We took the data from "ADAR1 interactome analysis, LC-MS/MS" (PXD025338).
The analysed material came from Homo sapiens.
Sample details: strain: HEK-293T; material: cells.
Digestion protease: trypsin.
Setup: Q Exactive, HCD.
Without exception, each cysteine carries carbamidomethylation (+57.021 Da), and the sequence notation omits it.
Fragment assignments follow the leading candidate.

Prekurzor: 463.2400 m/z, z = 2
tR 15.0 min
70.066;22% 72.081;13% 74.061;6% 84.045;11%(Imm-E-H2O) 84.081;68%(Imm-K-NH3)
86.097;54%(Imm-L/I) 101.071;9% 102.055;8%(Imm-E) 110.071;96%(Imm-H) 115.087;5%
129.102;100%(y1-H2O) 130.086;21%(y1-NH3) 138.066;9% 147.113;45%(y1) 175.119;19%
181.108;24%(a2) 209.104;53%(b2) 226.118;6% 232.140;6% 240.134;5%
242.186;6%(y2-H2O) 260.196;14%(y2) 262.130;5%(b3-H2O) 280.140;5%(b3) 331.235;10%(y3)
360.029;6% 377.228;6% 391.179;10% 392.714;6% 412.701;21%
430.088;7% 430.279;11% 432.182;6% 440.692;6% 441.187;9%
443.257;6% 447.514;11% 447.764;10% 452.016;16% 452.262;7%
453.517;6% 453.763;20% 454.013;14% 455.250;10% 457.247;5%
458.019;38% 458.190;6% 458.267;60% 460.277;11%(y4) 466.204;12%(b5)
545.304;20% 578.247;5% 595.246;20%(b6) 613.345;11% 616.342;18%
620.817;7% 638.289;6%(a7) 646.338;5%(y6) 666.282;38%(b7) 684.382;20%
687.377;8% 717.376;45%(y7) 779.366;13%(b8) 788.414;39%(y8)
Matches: {"HAAADEALK": 0.99}
Modifications: none | Calculated monoisotopic mass: 924.4665 Da | Error: -1.1 ppm | Explained intensity: 59% | Bonds covered: 7 of 8